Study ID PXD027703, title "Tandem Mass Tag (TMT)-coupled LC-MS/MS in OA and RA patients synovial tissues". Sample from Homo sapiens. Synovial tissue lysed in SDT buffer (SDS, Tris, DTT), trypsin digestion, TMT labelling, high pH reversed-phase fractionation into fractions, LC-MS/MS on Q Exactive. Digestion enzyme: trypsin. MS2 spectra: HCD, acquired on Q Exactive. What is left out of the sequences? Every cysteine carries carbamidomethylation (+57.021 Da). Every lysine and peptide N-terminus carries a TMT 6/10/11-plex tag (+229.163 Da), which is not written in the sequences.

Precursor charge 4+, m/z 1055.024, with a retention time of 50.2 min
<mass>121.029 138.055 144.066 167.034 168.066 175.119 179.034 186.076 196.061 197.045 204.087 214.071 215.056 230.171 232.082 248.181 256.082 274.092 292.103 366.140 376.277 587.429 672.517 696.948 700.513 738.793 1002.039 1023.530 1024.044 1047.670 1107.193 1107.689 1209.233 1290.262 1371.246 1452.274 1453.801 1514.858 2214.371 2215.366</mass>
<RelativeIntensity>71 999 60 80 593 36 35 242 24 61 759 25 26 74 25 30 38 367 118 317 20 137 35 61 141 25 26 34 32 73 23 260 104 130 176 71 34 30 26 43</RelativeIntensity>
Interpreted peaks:
ox HexNAc fragment: 138.055
ox HexNAc fragment: 144.066
ox HexNAc-2H2O: 168.066
y1: 175.119
ox HexNAc-H2O: 186.076
ox HexNAc: 204.087
cleaved tag: 230.171
ox NeuAc-H2O: 274.092
ox NeuAc: 292.103
ox HexHexNAc: 366.140
b1: 587.429
a2: 672.517
b2: 700.513
Y1+++: 738.793
Y1++: 1107.689
Y2++: 1209.233
Y3++: 1290.262
Y1: 2214.371
Y1 iso1: 2215.366
Rank 1: KLPPGLLAN(HexNAc4Hex5NeuAc2)FTLLR at M+1
Match probability: 0.90
Mods: an N-glycan of composition HexNAc4Hex5NeuAc2 on N9; Molecular formula: C174[13C]8H301N27[15N]2O82; Calculated mass: 4215.0484 Da; Protein: Leucine-rich alpha-2-glycoprotein (LRG1, P02750); Location: 178-191; Precursor neutral mass: 4216.067 Da (M+1 peak)